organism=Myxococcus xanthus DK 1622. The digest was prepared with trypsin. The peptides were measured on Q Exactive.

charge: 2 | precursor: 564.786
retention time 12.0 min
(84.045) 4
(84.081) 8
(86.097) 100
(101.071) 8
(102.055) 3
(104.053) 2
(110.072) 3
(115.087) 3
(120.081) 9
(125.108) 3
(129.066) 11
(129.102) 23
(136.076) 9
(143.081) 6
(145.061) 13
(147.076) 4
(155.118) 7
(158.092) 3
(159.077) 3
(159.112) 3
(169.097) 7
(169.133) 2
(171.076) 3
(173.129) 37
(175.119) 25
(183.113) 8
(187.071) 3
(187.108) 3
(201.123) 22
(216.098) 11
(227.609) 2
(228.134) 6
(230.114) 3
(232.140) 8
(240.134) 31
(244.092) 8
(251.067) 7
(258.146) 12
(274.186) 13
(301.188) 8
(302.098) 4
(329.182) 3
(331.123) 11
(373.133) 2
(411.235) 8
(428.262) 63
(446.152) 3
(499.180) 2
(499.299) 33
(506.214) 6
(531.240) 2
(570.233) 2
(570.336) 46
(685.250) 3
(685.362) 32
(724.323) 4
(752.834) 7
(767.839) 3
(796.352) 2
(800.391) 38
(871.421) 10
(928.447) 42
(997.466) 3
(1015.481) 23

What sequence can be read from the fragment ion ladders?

Precursor: m/z 564.786; charge: 2+; neutral mass: 1127.557 Da.

Here is the y series, read from the C-terminus and starting from water plus a proton (19.018):
y1 175.119: +156.101 = R
y2 232.140: +57.021 = G
y4 428.262: +196.122 = a gap (could be P + V, in either order)
y5 499.299: +71.037 = A
y6 570.336: +71.037 = A
y7 685.362: +115.026 = D
y8 800.391: +115.029 = D
y9 871.421: +71.030 = A
y10 928.447: +57.026 = G
y11 1015.481: +87.034 = S
Between the last y ion and the whole peptide (MH+): 113.08 = L/I

The b ladder begins at 1.007 (a proton) and is read from the N-terminus:
b2 201.123: +200.116 = a gap (could be L/I + S, or T + V, in either order)
b3 258.146: +57.023 = G
b4 329.182: +71.036 = A

Putting the steps together: LSGADDAA[gap 196.122]GR. This is not a full sequence. L = Leu or Ile.

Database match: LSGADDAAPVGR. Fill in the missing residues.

The gap of 196.122 is PV, calculated 196.121.
The peptide's calculated mass is 1127.557 Da.

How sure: confident, 99%
Labelled peaks:
ion	m/z
immonium L/I	86.097
internal GA-CO	101.071
internal AA-CO	115.087
internal GA	129.066
internal AA	143.081
internal SG	145.061
y1-NH3	158.092
internal AD-CO	159.077
internal AP	169.097
a2	173.129
y1	175.119
b2-H2O	183.113
internal AD	187.071
b2	201.123
internal SGA	216.098
y2	232.140
b3-H2O	240.134
internal GAD	244.092
b3	258.146
a4	301.188
internal ADD	302.098
b4	329.182
internal SGAD	331.123
internal ADDA	373.133
y4-NH3	411.235
y4	428.262
y5	499.299
y6	570.336
y7	685.362
y8	800.391
y9	871.421
y10	928.447
y11-H2O	997.466
y11	1015.481